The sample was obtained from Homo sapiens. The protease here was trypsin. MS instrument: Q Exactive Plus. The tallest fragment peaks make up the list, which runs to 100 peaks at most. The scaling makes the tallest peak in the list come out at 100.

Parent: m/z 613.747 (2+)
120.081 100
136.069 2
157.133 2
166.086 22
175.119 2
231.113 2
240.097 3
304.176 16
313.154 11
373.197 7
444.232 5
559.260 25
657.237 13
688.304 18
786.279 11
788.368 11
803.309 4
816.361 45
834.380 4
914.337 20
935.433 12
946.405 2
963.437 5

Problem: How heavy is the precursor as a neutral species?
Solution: The m/z less the proton mass (1.00728), all multiplied by 2, is 1225.479 Da.

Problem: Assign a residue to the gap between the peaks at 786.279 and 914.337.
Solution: The residue matching the gap of 128.058 is glutamine (Q), residue mass 128.059.

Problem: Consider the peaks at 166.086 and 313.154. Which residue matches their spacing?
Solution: Difference 147.068, in line with phenylalanine (F) (residue mass 147.068).

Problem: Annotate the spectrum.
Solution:
mz,ion
120.081,Imm-F
816.361,b7-H3PO4
559.260,b5-H3PO4
166.086,y1
914.337,b7
688.304,b6-H3PO4
304.176,b2
657.237,b5
786.279,b6
313.154,y2
373.197,b3-H3PO4
963.437,b8-H3PO4
444.232,b4-H3PO4

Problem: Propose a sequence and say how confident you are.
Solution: RFS[+79.9663]ADEQFF (99%)

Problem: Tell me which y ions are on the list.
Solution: y1 and y2.

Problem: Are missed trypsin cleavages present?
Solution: The peptide has 1, after R1.

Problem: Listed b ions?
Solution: b2, b5, b6 and b7.

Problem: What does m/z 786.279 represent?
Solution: Ion: b6. m/z: 786.279. Corresponds to the first 6 residues (RFSADE), charge 1+.